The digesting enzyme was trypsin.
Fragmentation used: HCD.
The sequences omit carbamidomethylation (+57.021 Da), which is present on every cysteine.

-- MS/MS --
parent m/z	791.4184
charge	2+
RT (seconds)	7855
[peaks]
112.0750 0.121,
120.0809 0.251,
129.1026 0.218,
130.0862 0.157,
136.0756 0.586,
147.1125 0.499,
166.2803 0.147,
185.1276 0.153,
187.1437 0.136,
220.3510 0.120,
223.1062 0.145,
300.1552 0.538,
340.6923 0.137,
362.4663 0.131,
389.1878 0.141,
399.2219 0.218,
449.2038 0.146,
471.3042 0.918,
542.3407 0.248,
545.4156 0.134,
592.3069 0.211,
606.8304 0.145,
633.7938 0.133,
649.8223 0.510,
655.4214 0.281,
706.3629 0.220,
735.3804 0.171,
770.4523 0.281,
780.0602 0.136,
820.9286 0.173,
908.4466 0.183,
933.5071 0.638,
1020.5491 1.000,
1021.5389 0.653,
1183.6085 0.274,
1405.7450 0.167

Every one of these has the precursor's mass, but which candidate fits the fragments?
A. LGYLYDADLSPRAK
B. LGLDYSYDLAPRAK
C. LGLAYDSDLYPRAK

B; LGLDYSYDLAPRAK. A count of matched b and y ions gives 3 for A, 12 for B and 4 for C.

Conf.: secure
Identified fragments: 1020.5491 -> y9 | 471.3042 -> y4 | 933.5071 -> y8 | 136.0756 -> Imm-Y | 300.1552 -> internal DLA | 649.8223 -> y11++ | 147.1125 -> y1 | 770.4523 -> y7 | 655.4214 -> y6 | 1183.6085 -> y10 | 542.3407 -> y5 | 706.3629 -> y12++ | 129.1026 -> y1-H2O | 399.2219 -> b4 | 592.3069 -> y10++ | 130.0862 -> y1-NH3 | 185.1276 -> internal LA | 449.2038 -> internal GLDY